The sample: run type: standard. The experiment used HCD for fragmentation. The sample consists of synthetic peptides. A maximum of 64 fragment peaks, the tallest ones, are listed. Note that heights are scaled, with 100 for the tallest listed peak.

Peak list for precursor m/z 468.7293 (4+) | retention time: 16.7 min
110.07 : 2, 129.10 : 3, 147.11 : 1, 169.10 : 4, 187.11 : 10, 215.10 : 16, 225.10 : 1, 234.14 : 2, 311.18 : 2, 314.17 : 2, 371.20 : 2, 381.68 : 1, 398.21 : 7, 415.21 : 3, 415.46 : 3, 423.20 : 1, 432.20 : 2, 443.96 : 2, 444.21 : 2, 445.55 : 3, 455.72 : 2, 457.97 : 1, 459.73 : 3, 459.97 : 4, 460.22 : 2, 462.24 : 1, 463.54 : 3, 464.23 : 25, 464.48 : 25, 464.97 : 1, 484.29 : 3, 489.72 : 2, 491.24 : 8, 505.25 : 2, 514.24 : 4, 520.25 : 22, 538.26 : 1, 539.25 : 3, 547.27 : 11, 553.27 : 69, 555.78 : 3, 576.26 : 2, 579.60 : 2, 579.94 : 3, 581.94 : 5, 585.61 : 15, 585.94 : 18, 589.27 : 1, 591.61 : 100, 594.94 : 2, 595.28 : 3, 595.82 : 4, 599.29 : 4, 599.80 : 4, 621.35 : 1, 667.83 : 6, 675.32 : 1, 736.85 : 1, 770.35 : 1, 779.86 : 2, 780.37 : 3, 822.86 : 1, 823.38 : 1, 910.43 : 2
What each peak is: 110.07 -> Imm-H, 129.10 -> y1-H2O, 147.11 -> y1, 187.11 -> a2, 215.10 -> b2, 225.10 -> int(SH), 234.14 -> y2, 311.18 -> y5(2+), 314.17 -> b3, 371.20 -> y3, 381.68 -> b7(2+), 398.21 -> y7(2+), 415.21 -> y15(4+), 415.46 -> y15(4+) 13C, 423.20 -> b8-H2O(2+), 432.20 -> b8(2+), 443.96 -> y16(4+), 444.21 -> y16(4+) 13C, 445.55 -> y12(3+), 455.72 -> y8(2+), 463.54 -> b13(3+), 464.23 -> prec-H2O(4+), 464.48 -> prec-NH3(4+), 484.29 -> y4, 491.24 -> y13(3+), 505.25 -> y9(2+), 520.25 -> y14(3+), 538.26 -> b5, 539.25 -> b10(2+), 547.27 -> y10-NH3(2+), 553.27 -> y15(3+), 555.78 -> y10(2+), 591.61 -> y16(3+), 599.29 -> y11(2+), 599.80 -> y11(2+) 13C, 621.35 -> y5, 667.83 -> y12(2+), 675.32 -> b6, 779.86 -> y14(2+), 780.37 -> y14(2+) 13C, 910.43 -> y8
Candidate: VDVSHHSTVDSSHLHSK
Est. probability: 0.99
Modified residues: none | Molecular formula: C78H122N26O28 | Calculated mass: 1870.8922 Da | Share of listed intensity explained: 82% | Measured neutral mass: 1870.888 Da | Order not shown by the fragments: none